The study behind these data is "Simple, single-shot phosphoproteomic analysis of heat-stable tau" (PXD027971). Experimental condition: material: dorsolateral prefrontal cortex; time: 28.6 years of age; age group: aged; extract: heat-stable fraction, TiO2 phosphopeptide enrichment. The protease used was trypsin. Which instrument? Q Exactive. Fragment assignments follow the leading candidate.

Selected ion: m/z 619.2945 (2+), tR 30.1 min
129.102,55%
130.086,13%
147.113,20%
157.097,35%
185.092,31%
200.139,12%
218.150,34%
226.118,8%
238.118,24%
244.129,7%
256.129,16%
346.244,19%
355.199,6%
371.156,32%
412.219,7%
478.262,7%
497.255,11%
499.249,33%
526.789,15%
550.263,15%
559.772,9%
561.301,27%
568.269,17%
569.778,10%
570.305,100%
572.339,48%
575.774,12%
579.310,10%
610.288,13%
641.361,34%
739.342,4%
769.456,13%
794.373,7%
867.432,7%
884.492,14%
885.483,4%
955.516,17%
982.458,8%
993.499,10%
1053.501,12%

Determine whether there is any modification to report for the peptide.
Yes; phosphorylation on S6.

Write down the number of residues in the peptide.
11 residues long.

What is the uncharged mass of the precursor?
1236.574 Da, where the mass equals 2 times (m/z − 1.00728).

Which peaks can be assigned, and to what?
147.113  y1
218.150  y2
346.244  y3
572.339  y5
739.342  y6
867.432  y7
982.458  y8
1053.501  y9
575.774  y10++
185.092  b2
256.129  b3
371.156  b4
499.249  b5
129.102  y1-H2O
130.086  y1-NH3
200.139  y2-H2O
641.361  y6-H3PO4
769.456  y7-H3PO4
955.516  y9-H3PO4
478.262  y9-H3PO4++
526.789  y10-H3PO4++
238.118  b3-H2O
568.269  b6-H3PO4
794.373  b8-H3PO4
993.499  b10-H3PO4
497.255  b10-H3PO4++
157.097  a2
570.305  precursor-H3PO4++
610.288  precursor-H2O++
244.129  int. DK
355.199  int. PEK
412.219  int. PADK

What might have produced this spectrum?
SPADKS[Phospho]PEKAK (prob. 99%)

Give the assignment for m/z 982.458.
m/z 982.458 represents y8, namely the last 8 residues (DKSPEKAK), charge 1+.

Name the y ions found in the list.
y1, y2, y3, y5, y6, y7, y8, y9 and y10.

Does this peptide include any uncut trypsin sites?
2; cleavage was missed after K5 and K9.